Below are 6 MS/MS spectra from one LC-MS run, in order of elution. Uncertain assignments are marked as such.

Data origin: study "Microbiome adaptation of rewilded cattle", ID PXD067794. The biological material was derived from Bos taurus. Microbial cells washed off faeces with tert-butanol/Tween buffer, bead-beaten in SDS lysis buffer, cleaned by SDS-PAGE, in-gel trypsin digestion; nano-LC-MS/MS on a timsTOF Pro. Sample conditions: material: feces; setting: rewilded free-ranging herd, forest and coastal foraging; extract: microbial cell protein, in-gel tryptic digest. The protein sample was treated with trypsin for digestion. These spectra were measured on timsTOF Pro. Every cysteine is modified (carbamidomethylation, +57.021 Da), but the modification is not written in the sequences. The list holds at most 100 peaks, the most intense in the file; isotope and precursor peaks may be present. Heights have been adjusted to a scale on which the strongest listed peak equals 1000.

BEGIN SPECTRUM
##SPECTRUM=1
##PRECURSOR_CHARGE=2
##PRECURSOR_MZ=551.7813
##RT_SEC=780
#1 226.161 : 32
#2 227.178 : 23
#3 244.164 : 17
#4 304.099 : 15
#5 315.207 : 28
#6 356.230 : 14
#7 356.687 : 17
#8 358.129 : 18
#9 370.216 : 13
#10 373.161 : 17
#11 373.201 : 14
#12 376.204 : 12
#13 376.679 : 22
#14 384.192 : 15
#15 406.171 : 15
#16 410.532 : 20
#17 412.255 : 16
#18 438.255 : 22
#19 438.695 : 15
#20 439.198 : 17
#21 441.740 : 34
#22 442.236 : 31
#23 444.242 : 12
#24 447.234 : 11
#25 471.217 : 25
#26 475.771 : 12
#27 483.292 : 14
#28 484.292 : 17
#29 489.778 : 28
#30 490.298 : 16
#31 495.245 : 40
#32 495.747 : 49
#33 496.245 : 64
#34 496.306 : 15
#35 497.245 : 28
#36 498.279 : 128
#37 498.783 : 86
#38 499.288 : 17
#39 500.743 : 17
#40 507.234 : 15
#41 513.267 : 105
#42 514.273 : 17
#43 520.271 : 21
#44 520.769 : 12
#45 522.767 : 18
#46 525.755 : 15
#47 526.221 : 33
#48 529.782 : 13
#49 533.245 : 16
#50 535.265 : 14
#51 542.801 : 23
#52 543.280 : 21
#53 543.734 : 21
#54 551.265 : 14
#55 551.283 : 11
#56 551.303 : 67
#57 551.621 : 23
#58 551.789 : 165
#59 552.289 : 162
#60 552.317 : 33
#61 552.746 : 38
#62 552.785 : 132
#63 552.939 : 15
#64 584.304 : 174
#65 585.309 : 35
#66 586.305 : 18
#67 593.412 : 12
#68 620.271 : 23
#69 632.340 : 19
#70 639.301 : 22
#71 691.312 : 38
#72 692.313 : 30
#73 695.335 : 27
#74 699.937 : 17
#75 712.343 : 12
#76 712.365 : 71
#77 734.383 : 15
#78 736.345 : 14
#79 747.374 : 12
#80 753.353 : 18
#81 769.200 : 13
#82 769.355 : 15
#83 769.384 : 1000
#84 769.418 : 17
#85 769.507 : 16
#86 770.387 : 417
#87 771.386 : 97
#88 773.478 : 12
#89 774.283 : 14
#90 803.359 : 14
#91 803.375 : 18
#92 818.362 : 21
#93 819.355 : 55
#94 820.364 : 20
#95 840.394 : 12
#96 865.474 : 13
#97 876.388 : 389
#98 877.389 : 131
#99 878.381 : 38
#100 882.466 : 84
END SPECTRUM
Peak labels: nothing assigned
First choice: not identified

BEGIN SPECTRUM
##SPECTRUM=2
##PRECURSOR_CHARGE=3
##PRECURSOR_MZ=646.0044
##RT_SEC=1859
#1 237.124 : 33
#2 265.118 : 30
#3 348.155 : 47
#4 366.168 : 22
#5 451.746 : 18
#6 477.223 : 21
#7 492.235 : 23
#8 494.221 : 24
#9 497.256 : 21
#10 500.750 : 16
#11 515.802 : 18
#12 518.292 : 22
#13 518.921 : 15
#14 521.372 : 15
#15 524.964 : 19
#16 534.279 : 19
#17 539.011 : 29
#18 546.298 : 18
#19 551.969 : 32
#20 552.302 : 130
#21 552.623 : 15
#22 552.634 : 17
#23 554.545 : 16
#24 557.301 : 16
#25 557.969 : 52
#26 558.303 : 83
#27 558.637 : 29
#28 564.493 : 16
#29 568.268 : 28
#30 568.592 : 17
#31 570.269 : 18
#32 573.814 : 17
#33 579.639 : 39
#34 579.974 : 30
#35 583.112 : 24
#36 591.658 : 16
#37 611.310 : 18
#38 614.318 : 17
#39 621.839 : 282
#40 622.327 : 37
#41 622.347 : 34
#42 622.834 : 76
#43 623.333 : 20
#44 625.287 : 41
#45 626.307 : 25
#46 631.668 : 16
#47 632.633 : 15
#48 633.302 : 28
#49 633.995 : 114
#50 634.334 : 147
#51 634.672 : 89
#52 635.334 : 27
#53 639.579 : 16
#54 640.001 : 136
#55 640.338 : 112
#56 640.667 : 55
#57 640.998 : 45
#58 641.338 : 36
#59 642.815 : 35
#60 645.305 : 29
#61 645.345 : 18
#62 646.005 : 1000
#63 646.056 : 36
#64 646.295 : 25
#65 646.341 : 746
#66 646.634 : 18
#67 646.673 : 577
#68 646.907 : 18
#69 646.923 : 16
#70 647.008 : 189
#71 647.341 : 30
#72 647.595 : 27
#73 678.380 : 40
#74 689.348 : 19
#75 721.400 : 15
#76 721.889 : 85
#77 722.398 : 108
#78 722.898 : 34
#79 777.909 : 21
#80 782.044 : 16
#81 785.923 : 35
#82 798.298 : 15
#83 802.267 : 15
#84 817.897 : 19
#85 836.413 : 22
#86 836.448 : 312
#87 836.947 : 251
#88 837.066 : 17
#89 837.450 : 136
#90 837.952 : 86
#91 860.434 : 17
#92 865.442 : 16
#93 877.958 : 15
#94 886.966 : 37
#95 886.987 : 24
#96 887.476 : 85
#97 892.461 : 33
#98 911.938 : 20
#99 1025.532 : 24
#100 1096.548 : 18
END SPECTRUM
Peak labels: y8++ 451.746, y9++ 515.802, y11++ 621.839, y12++ 678.380, y13++ 721.889, y14++ 785.923, y15++ 836.448, y15+++ 557.969, y16++ 886.966, b2 265.118, b3 366.168, b4 494.221, b12++ 689.348, y16-H2O++ 877.958, b3-H2O 348.155, a2 237.124, parent-H2O+++ 640.001, parent+++ 646.005, y15+++ isotope 558.303, y15+++ 2nd isotope 558.637, parent-H2O+++ isotope 640.338, parent-H2O+++ 2nd isotope 640.667, parent-H2O+++ 3rd isotope 640.998, parent+++ isotope 646.341, parent+++ 2nd isotope 646.673, parent+++ 3rd isotope 647.008, y15++ isotope 836.947, y15++ 2nd isotope 837.450, y15++ 3rd isotope 837.952
First choice: YTTQSIPDKTELNQVAK
Assignment confidence: near certain
Matched intensity: 67%
Backbone bonds with an ion: 9 of 16
Source protein: Carboxypeptidase A1 (CPA1, P00730)
Cleavage: one end was not made by the enzyme
Order not fixed by the main ion series: P7-D8, T10-L12, N13-K17

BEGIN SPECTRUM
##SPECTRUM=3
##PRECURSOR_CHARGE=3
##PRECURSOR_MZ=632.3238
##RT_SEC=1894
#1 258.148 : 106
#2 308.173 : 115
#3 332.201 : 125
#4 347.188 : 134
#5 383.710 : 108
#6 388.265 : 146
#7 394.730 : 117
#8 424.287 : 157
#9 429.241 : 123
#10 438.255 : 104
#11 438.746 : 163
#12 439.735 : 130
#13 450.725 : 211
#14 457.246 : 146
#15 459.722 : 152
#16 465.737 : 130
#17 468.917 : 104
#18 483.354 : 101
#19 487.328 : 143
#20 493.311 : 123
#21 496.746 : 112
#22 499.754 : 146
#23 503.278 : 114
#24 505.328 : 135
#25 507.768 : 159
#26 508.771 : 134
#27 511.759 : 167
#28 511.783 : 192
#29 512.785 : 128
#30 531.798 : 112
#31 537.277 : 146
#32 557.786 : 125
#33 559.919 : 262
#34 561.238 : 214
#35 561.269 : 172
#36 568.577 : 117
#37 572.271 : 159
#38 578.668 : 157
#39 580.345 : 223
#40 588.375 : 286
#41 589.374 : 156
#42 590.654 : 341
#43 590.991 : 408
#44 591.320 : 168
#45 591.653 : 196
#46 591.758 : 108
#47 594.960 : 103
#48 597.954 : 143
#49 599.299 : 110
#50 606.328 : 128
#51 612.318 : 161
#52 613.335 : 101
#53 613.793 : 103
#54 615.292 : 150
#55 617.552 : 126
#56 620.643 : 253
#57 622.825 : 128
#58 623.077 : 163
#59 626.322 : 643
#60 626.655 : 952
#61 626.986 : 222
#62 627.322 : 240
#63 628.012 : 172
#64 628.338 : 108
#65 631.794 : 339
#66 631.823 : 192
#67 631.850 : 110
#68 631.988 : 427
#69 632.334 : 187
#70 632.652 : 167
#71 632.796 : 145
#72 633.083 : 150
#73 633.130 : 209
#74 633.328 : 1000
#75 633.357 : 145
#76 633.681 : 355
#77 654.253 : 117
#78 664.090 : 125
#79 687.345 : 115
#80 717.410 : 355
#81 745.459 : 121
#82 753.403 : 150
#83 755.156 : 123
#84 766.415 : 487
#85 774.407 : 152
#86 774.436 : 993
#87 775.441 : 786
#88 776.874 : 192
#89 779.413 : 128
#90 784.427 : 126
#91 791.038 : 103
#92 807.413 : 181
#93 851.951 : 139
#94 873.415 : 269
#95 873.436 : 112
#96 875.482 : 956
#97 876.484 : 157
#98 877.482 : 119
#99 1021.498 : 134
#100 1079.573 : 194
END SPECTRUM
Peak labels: y4 487.328, y5 588.375, y6 717.410, y7 774.436, y8 875.482, y9++ 511.783, y10 1079.573, b6 687.345, b8 873.415, b10++ 561.269, y2-NH3 258.148, y8-H2O++ 429.241, parent-H2O+++ 626.322, parent-NH3+++ 626.655, y5 isotope 589.374, parent-NH3+++ isotope 626.986, parent-NH3+++ 2nd isotope 627.322, y7 isotope 775.441, y8 isotope 876.484, y8 2nd isotope 877.482
First choice: KP(ox)VVCSEGFTGETVIQK
Assignment confidence: toss-up

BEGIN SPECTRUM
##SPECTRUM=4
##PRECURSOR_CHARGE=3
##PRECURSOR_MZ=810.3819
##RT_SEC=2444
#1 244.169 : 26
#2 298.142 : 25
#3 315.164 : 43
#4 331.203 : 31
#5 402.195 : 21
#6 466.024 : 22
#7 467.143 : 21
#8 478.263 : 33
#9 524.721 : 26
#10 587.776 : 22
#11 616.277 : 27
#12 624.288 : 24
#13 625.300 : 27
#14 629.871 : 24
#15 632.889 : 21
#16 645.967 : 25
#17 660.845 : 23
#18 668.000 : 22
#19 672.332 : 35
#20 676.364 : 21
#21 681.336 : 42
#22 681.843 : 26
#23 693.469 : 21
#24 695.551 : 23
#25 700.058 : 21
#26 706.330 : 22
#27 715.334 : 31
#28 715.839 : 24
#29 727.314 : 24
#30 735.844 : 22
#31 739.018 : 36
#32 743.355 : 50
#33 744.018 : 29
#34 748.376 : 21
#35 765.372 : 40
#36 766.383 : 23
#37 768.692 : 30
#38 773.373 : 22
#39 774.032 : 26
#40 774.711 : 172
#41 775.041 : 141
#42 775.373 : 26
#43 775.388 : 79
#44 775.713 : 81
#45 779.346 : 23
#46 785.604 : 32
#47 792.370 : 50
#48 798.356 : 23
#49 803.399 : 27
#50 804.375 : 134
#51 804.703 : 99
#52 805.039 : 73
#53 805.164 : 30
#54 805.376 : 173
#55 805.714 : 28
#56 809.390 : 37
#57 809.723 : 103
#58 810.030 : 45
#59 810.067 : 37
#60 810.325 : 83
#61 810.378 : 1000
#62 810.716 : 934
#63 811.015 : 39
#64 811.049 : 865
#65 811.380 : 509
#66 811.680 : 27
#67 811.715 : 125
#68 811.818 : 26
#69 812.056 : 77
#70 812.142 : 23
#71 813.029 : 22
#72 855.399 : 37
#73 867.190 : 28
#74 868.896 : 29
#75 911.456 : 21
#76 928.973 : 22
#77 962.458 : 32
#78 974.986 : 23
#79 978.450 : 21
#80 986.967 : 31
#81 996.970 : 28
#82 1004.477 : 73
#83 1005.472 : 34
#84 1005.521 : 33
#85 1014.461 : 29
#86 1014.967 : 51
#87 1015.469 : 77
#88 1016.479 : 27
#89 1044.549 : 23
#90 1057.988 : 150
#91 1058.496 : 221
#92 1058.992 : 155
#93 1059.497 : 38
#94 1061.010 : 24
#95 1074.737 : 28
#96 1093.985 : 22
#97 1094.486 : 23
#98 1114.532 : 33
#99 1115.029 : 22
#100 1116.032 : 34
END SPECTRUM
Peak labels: nothing assigned
First choice: unassigned

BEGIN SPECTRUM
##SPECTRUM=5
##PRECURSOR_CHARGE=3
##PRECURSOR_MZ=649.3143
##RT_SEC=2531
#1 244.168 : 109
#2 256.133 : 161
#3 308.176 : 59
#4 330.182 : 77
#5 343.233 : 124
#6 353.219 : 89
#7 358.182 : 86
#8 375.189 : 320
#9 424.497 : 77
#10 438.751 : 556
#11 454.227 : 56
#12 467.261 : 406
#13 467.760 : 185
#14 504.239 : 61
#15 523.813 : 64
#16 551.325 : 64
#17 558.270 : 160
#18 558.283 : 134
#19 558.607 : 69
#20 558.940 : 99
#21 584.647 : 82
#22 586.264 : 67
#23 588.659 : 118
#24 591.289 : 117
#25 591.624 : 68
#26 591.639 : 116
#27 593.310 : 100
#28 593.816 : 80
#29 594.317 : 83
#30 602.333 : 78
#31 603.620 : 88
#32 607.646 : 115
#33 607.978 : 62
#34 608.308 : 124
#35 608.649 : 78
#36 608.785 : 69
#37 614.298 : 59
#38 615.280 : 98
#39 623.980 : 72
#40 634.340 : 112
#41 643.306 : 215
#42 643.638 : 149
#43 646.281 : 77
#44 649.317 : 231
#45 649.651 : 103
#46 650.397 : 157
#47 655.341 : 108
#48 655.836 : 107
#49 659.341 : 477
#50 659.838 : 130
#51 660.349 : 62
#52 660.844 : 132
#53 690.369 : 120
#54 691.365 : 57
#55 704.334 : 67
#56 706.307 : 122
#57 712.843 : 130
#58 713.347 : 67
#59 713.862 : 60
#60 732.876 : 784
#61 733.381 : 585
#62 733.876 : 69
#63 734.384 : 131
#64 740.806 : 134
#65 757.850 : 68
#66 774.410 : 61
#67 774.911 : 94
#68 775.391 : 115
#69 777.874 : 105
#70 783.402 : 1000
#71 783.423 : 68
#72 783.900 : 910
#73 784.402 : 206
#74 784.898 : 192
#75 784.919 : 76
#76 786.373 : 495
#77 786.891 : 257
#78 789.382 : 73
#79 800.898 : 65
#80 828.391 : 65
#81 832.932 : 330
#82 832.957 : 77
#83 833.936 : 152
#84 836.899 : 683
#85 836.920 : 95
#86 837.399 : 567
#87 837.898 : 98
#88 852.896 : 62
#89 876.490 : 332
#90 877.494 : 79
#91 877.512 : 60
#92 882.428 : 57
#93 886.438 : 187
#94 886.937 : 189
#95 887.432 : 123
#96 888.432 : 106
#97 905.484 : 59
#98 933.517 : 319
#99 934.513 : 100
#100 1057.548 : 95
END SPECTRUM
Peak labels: nothing assigned
First choice: unknown

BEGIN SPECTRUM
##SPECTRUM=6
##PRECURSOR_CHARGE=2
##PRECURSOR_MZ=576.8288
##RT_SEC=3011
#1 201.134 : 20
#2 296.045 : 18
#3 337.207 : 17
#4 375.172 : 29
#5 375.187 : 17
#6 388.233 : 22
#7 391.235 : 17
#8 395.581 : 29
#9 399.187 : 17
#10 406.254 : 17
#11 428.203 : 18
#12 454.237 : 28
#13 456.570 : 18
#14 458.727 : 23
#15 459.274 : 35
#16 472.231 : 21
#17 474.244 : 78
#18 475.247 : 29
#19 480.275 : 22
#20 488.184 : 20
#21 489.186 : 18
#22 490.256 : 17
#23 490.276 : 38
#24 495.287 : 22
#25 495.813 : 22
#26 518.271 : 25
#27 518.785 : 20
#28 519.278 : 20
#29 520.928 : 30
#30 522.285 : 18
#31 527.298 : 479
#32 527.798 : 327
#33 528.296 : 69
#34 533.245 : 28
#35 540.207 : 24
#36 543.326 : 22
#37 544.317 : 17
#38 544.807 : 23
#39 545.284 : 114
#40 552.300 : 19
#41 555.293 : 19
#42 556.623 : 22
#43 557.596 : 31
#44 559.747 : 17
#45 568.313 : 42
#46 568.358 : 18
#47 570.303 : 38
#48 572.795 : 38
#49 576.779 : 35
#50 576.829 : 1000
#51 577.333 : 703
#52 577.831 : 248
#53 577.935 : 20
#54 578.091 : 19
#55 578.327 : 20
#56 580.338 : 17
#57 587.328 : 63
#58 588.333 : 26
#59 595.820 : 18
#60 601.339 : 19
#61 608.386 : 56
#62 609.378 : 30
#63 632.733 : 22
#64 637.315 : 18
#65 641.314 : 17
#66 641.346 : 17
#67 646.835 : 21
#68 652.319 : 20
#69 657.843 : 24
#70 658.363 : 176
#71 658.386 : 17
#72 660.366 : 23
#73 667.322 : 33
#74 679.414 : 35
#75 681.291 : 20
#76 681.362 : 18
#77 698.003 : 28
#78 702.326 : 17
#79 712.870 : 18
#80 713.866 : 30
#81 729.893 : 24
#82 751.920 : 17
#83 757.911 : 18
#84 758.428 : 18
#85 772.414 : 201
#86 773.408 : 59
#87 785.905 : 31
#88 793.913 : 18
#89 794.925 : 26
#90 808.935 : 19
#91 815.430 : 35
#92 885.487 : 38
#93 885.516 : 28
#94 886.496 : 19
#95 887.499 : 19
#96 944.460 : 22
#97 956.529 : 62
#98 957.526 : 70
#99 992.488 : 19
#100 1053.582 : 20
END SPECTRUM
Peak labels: y3 474.244, y4 545.284, y5 658.363, y6 772.414, y7 885.487, y8 956.529, y9 1053.582, y9++ 527.298, b5 495.287, b6 608.386, b7 679.414, y5-NH3 641.346, y9-NH3++ 518.785, parent-NH3++ 568.313, parent++ 576.829, y3 isotope 475.247, y9++ isotope 527.798, y9++ 2nd isotope 528.296, parent++ isotope 577.333, parent++ 2nd isotope 577.831, y7 isotope 886.496, y7 2nd isotope 887.499, y8 isotope 957.526
First choice: VPALNLAPW(ox)R
Assignment confidence: toss-up
Alternative assignments: VPALNLAP(ox)WR (long shot)